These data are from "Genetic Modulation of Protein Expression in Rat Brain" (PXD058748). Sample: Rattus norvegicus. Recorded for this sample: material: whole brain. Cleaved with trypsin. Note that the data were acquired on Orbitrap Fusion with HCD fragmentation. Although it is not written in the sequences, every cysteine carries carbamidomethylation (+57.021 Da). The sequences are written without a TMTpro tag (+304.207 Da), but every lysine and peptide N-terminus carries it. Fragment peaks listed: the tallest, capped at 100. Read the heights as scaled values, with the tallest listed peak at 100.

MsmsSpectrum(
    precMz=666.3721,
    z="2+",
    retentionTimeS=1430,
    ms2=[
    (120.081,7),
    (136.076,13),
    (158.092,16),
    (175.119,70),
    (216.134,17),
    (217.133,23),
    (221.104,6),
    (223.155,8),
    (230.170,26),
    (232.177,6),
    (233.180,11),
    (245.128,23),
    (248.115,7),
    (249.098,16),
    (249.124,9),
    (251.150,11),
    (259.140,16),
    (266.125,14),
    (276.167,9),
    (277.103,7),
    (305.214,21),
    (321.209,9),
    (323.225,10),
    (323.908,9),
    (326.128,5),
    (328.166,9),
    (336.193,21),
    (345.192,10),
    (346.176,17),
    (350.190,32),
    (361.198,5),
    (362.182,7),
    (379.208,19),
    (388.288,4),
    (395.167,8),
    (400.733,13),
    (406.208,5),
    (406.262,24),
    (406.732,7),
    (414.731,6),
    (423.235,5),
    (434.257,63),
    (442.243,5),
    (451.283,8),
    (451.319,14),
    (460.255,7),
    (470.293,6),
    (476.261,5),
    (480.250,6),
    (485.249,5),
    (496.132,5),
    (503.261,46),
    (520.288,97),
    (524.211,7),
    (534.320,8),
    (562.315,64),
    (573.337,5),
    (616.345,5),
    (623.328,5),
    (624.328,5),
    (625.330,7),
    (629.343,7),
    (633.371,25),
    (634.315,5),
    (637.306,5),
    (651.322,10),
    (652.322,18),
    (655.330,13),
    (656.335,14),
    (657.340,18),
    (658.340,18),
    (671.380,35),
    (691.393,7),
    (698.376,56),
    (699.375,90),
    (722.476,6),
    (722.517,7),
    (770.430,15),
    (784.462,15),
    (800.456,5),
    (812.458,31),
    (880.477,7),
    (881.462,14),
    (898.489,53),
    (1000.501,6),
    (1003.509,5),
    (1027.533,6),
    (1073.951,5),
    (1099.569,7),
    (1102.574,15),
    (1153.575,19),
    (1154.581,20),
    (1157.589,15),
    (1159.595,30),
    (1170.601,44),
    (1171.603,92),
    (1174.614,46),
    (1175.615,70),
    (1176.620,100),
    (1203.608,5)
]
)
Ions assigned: 120.081 -> immonium F | 158.092 -> y1-NH3 | 175.119 -> y1 | 259.140 -> y2-NH3 | 276.167 -> y2 | 305.214 -> cleaved tag | 328.166 -> int(PFT-H2O) | 346.176 -> int(PFT) | 379.208 -> int(QHL) | 406.208 -> y3-NH3 | 406.262 -> a1 | 406.732 -> b4++ | 423.235 -> y3 | 434.257 -> b1 | 476.261 -> int(QHLP) | 503.261 -> y4-NH3 | 520.288 -> y4 | 534.320 -> a2 | 562.315 -> b2 | 616.345 -> y5-NH3 | 633.371 -> y5 | 671.380 -> a3 | 699.375 -> b3 | 770.430 -> y6 | 784.462 -> a4 | 812.458 -> b4 | 880.477 -> y7-H2O | 881.462 -> y7-NH3 | 898.489 -> y7
Leading candidate: EQHLPFTR 99%
Elemental formula: C54[13C]7H95N15[15N]2O16
Share of listed intensity explained: 42%
Order not fixed by the main ion series: none